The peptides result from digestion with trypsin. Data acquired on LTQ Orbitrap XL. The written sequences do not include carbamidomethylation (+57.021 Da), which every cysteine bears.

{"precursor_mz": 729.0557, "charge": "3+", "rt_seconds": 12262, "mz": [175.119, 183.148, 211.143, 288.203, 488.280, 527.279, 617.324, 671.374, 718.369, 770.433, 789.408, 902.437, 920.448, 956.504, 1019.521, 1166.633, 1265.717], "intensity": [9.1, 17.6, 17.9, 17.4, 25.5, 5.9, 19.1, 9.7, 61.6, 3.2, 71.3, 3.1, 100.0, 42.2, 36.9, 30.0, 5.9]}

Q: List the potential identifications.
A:
#1 ATKLEQVADPLVMATEAELR, 0.99

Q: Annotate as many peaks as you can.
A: {"y1": 175.119, "int(PL-CO)": 183.148, "int(PL)": 211.143, "y2": 288.203, "y4": 488.280, "b10++": 527.279, "y5": 617.324, "b6": 671.374, "y6": 718.369, "b7": 770.433, "y7": 789.408, "y8-H2O": 902.437, "y8": 920.448, "b9": 956.504, "y9": 1019.521, "b11": 1166.633, "b12": 1265.717}

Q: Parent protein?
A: Proline--tRNA ligase (proS, Q88NK2), residues 307 to 326.

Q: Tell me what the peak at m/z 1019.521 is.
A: m/z 1019.521 is assigned as y9, that is, the last 9 residues (VMATEAELR), charge 1+.

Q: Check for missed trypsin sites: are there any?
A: The enzyme failed to cut after K3, giving a count of 1.